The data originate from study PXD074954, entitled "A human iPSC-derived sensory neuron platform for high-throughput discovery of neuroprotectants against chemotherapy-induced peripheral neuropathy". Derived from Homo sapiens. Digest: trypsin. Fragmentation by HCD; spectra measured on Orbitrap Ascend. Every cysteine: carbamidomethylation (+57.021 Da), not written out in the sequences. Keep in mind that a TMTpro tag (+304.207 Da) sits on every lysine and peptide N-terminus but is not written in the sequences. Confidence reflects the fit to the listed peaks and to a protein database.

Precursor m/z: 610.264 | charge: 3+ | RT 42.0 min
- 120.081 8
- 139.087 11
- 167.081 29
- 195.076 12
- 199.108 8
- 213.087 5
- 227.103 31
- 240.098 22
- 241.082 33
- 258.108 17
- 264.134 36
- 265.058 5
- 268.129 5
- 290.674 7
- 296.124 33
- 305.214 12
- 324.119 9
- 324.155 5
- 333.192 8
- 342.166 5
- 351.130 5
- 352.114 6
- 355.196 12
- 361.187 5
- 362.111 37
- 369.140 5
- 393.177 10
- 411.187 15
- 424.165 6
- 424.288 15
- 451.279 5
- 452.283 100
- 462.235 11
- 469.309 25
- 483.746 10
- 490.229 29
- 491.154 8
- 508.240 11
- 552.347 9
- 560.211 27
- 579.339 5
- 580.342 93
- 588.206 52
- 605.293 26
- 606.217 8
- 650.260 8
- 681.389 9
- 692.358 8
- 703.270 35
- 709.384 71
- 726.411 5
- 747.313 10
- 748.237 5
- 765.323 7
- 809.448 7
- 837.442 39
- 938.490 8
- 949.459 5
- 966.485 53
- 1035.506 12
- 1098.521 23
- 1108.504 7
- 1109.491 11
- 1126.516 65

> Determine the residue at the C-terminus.
Proline, symbol P.

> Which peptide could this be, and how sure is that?
1. FQEQECPPS[+79.9663]PEP (confident)

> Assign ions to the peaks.
imm. F at 120.081 | y2-18 at 227.103 | QE-18 internal at 240.098 | QE internal at 258.108 | PS[+79.9663] internal at 265.058 | tag ion at 305.214 | y3-18 at 324.155 | y3 at 342.166 | PPS[+79.9663] internal at 362.111 | y4-98 at 411.187 | a1 at 424.288 | b1 at 452.283 | y4-18 at 491.154 | y5-98 at 508.240 | a2 at 552.347 | b2 at 580.342 | y5-18 at 588.206 | y6-98 at 605.293 | y5 at 606.217 | a3 at 681.389 | b3-17 at 692.358 | y6 at 703.270 | b3 at 709.384 | y7-98 at 765.323 | a4 at 809.448 | b4 at 837.442 | a5 at 938.490 | b5-17 at 949.459 | b5 at 966.485 | a6 at 1098.521 | b6-18 at 1108.504 | b6-17 at 1109.491 | b6 at 1126.516

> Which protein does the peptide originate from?
Ras-related protein R-Ras2 (RRAS2, P62070), residues 178 to 189.